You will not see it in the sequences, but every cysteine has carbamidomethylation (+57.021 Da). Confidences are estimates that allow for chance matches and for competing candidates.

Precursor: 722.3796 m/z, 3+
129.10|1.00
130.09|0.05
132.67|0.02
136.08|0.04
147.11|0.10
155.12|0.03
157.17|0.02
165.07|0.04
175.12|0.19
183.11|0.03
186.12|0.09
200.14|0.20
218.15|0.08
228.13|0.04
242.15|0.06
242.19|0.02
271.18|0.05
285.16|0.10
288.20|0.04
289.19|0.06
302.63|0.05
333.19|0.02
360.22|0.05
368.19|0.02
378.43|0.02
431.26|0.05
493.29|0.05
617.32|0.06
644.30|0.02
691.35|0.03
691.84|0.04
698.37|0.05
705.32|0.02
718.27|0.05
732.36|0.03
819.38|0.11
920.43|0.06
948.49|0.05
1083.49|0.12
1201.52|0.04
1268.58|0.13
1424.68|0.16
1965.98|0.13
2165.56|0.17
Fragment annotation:
- 129.10: y1-H2O
- 130.09: y1-NH3
- 136.08: Imm-Y
- 147.11: y1
- 183.11: b2-NH3
- 200.14: b2
- 218.15: y2
- 271.18: b3
- 285.16: int AAAA
- 289.19: y3
- 360.22: y4
- 368.19: b4-NH3
- 431.26: y5
- 617.32: y7
- 691.35: y14^2
- 732.36: y8
- 819.38: y9
- 920.43: y10
- 1083.49: y11
- 1965.98: y20
Leading candidate: AKANSLAQLGKYTSDGEAAAAK
Match confidence: firm
Runners-up: none close
Mods: none
Elemental formula: C92H153N27O33
Calculated mass: 2164.1124 Da
Error: +2.1 ppm
Intensity explained: 62%
Bond coverage: 13 of 21
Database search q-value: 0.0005
From protein: Fructose-bisphosphate aldolase (LOC100836194, I1IN47)
Species: Brachypodium distachyon
Measured neutral mass: 2164.117 Da

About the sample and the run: Sample organism: Brachypodium distachyon. Recorded for this sample: material: leaf; health: healthy; extract: co-immunoprecipitation eluate, in-gel trypsin digest. Enzyme: trypsin. MS used: Q Exactive HF. Where isotope peaks gave a fragment's charge, it was converted to its singly charged m/z.